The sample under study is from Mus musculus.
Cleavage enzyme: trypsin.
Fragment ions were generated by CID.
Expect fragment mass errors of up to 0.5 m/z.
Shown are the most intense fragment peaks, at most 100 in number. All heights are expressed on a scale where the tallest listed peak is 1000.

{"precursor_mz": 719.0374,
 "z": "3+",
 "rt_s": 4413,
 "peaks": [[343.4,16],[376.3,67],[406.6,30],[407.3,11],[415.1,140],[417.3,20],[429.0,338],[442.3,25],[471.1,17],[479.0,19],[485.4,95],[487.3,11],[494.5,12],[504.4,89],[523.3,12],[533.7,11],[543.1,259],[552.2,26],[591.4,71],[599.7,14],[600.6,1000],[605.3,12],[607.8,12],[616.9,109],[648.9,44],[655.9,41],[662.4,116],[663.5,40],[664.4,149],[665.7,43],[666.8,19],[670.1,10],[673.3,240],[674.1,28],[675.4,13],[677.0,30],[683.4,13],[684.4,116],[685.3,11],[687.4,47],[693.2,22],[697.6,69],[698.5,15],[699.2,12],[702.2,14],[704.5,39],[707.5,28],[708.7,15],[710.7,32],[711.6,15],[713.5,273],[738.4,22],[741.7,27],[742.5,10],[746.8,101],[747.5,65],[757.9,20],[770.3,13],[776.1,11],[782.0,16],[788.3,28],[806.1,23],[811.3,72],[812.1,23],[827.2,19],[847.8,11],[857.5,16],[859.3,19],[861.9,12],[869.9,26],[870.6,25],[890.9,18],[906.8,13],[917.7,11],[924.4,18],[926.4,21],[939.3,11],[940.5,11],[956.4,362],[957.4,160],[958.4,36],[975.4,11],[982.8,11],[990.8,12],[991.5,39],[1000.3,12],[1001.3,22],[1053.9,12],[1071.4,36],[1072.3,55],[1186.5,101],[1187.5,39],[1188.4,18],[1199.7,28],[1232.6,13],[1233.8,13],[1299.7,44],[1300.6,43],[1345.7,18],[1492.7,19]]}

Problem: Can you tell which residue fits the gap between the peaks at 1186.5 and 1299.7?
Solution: The gap equals 113.2 and corresponds to leucine or isoleucine (L/I), which has a residue mass of 113.1.

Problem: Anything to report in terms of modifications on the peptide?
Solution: Yes. On the peptide: a TMT 6/10/11-plex tag on the N-terminus and carbamidomethylation on H5.

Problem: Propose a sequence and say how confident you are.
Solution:
* [TMT6plex]-IVYGH[Carbamidomethyl]LDDPANQEIER [90%]

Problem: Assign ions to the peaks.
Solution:
600.6: b8²⁺
956.4: y8
429.0: b5²⁺
713.5: precursor-H2O³⁺
543.1: b7²⁺
957.4: y8 iso1
662.4: b4
684.4: b10²⁺
1186.5: y10
485.4: b6²⁺
591.4: b8-H2O²⁺
747.5: y12²⁺
1299.7: y11
648.9: b9²⁺
1300.6: y11 iso1
663.5: b4 iso1
1187.5: y10 iso1
1071.4: y9
788.3: y6
1199.7: b8
741.7: b11²⁺
869.9: b13²⁺
442.3: b2
738.4: y12-H2O²⁺
926.4: b14²⁺
417.3: y3

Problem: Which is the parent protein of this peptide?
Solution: Aconitate hydratase, mitochondrial (Aco2, Q99KI0), residues 69 to 84.

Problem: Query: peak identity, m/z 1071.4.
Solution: That peak, m/z 1071.4, is y9: the last 9 residues (DPANQEIER), charge 1+.

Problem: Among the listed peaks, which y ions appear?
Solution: y3, y6, y8, y9, y10, y11 and y12.

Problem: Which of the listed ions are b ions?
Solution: b2, b4, b5, b6, b7, b8, b9, b10, b11, b13 and b14.